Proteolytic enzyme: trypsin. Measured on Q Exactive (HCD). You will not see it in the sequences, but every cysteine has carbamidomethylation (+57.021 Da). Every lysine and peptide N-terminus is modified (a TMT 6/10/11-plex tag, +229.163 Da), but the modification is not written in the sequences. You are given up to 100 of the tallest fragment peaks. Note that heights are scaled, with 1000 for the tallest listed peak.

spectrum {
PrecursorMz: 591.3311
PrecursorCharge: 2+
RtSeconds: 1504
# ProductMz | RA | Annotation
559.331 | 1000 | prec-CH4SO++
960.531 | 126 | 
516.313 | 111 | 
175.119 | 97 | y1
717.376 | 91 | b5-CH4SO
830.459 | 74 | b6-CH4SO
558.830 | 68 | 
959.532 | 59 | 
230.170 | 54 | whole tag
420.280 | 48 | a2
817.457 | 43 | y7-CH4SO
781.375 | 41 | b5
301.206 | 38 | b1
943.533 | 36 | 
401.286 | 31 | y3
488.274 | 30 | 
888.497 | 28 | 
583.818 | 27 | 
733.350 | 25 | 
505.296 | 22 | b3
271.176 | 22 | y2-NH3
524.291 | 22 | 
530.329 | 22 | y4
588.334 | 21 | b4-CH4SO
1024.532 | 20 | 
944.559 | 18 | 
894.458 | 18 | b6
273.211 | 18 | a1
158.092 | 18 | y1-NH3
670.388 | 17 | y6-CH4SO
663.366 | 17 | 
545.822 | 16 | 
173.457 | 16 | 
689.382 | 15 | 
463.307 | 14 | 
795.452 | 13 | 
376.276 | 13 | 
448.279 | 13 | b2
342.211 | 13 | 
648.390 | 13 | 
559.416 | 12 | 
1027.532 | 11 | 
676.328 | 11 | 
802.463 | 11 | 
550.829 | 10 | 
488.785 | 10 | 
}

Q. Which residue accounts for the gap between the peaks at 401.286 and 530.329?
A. A residue mass of 129.043, that of glutamate (E), matches the observed gap of 129.043.

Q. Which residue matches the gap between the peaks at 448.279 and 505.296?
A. A difference of 57.017 is observed; it matches glycine (G), residue mass 57.021.

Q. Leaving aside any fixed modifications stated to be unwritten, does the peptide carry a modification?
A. Yes, the following: oxidation on M4.

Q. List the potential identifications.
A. AFGM(+15.99)ELLR (confidence 99%)

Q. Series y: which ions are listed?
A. y1, y3 and y4.

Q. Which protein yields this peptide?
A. Probable lactoylglutathione lyase, chloroplastic (At1g67280, Q8W593), residues 239 to 246; number of other genes with the same peptide: 2.

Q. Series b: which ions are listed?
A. b1, b2, b3, b5 and b6.

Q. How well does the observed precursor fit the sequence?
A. With a calculated m/z of 591.3311, the error comes to -0.1 ppm.